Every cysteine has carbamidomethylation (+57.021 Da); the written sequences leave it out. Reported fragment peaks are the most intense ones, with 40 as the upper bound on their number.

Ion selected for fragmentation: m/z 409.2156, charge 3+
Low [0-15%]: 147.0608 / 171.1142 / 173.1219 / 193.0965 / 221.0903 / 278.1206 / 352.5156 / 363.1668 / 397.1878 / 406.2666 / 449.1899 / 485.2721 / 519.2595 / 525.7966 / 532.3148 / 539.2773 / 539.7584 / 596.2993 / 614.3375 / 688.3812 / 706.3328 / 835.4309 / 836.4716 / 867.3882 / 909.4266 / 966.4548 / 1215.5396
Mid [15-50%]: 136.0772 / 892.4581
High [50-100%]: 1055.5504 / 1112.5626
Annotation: 688.3812 y6+, 835.4309 y7+, 892.4581 y8+, 1055.5504 y9+, 352.5156 y9+++, 1112.5626 y10+, 171.1142 b2+, 519.2595 y9-H2O++, 136.0772 Y immonium
Sequences that fit: {"LGYGFSHAFVK": "95%"}
Formula: C60H84N14O14; Calculated mass: 1224.6291 Da; Error: -3.4 ppm; Explained intensity: 72%; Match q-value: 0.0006; Residues the ladder does not order: S6-K11

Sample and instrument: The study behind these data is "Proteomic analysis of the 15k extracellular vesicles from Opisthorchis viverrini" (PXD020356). The biological material was derived from Opisthorchis viverrini. The protein sample was treated with trypsin for digestion. Measured on TripleTOF 6600.